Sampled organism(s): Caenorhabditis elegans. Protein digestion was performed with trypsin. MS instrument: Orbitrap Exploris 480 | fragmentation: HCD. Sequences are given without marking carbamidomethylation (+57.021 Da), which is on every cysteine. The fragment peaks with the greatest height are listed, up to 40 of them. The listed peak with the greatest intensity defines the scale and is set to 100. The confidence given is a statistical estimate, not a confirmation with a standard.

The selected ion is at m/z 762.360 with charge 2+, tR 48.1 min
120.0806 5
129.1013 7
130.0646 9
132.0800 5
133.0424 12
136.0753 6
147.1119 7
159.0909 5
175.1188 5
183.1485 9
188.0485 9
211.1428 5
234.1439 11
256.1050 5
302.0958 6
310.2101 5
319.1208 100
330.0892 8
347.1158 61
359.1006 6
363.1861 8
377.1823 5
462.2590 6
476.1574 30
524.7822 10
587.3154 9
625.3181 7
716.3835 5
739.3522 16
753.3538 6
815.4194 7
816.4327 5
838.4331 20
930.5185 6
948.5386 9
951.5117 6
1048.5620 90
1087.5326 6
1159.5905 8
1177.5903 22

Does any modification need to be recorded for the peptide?
No, none.

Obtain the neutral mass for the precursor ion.
The value is 1522.705 Da, the product of (m/z − 1.00728) and 2.

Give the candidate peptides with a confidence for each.
CWEPIVNYVESK - very strong, 99%

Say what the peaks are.
y1 = 147.1119 | y2 = 234.1439 | y3 = 363.1861 | y4 = 462.2590 | y5 = 625.3181 | y6 = 739.3522 | y7 = 838.4331 | y8 = 951.5117 | y9 = 1048.5620 | y9 2+ = 524.7822 | b2 = 347.1158 | b3 = 476.1574 | y1-H2O = 129.1013 | y10-H2O = 1159.5905 | a1 = 133.0424 | a2 = 319.1208 | parent-H2O 2+ = 753.3538 | internal-PI-CO = 183.1485 | internal-PI = 211.1428 | internal-PIV = 310.2101 | internal-VNY = 377.1823 | internal-PIVNY = 587.3154 | imm. Y = 136.0753 | imm. W = 159.0909

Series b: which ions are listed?
b2 and b3.

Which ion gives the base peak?
Ion a2 is the peak at m/z 319.1208: the first 2 residues (CW), charge 1+, minus CO.

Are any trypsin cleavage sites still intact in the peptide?
No missed sites.